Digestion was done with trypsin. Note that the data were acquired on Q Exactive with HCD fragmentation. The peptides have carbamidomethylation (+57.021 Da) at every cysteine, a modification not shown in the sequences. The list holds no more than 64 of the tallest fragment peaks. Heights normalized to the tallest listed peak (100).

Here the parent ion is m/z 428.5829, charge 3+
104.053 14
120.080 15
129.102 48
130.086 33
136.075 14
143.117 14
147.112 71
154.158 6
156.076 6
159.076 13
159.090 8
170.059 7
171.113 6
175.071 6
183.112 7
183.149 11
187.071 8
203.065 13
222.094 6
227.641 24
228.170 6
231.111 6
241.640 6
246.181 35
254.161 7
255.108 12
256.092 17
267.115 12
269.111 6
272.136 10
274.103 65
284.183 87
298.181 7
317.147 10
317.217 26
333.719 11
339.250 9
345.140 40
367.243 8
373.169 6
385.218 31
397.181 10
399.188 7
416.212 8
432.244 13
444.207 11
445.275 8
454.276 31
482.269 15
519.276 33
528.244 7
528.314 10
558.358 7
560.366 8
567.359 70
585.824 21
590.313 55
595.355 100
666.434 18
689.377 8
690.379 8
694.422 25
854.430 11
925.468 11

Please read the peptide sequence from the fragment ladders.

At charge 3+, a precursor m/z of 428.5829 gives a neutral mass of 1282.727 Da.

y series | from C-terminus | start H2O + H+ (19.018):
y1 147.112: +128.094 = K
y2 246.181: +99.069 = V
y3 317.217: +71.036 = A
y4 432.244: +115.027 = D
y5 519.276: +87.032 = S
y6 590.313: +71.037 = A
y7 689.377: +99.064 = V
Beyond the last y ion, up to the whole peptide (MH+): 594.36 = a stretch that the mass alone does not identify

b fragments, read from the N-terminus, starting with one proton (1.007):
b? 385.218: +384.211 = a stretch that the mass alone does not identify
b? 482.269: +97.051 = P
b? 595.355: +113.086 = L/I
b? 694.422: +99.067 = V

Together the steps give <gap 384.211>PLVASDAVK, with each open stretch written as its mass. I and L are not distinguished.

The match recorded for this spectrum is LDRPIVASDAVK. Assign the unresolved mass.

384.211: LDR, 384.212 by calculation
Peptide mass: 1282.725 Da (calculated).

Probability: 99%
Assigned peaks: y1 +K 147.112 | y2 +V 246.181 | y3 +A 317.217 | y4 +D 432.244 | y5 +S 519.276 | y6 +A 590.313 | y7 +V 689.377 | y10^2 +RPI 528.314 | y11^2 +D 585.824 | b3 +LDR 385.218 | b4 +P 482.269 | b4^2 241.640 | b5 +I 595.355 | b5^2 298.181 | b6 +V 694.422 | y1-H2O 129.102 | y1-NH3 130.086 | y2-H2O 228.170 | a4 454.276 | a5 567.359 | int ASD-H2O 256.092 | int ASD 274.103 | int ASDA 345.140 | int RPI 367.243 | int VASD 373.169